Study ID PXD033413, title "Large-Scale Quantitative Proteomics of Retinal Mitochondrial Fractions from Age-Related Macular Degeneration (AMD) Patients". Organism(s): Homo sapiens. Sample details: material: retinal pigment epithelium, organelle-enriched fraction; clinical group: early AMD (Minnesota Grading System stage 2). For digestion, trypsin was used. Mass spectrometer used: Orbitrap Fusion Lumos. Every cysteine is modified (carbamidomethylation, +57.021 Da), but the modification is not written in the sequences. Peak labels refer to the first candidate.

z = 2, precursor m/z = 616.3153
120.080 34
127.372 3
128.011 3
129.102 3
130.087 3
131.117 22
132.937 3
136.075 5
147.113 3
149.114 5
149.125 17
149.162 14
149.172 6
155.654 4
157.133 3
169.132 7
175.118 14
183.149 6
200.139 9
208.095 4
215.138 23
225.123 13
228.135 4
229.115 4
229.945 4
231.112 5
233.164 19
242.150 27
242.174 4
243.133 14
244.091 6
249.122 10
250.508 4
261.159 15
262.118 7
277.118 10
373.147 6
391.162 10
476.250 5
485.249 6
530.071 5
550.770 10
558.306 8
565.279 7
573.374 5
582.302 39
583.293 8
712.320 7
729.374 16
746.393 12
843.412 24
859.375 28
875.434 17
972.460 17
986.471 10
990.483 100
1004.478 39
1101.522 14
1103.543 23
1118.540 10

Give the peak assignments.
175.118 is y1 +R; 485.249 is y3 +YF; 582.302 is y4 +P; 729.374 is y5 +F; 843.412 is y6 +N; 990.483 is y7 +F; 1118.540 is y8 +Q; 242.150 is b2 +IQ; 565.279 is y4-NH3; 1101.522 is y8-NH3; 225.123 is b2-NH3; 262.118 is int. FN; 120.080 is immonium F; 136.075 is immonium Y

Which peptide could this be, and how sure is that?
IQFNFPYFR [99%]
Likely also present: LEFENLVEETSHFVR, charge 3, m/z 616.97; its peaks: 243.133 is b2; 746.393 is y6; 875.434 is y7; 1004.478 is y8; 1103.543 is y9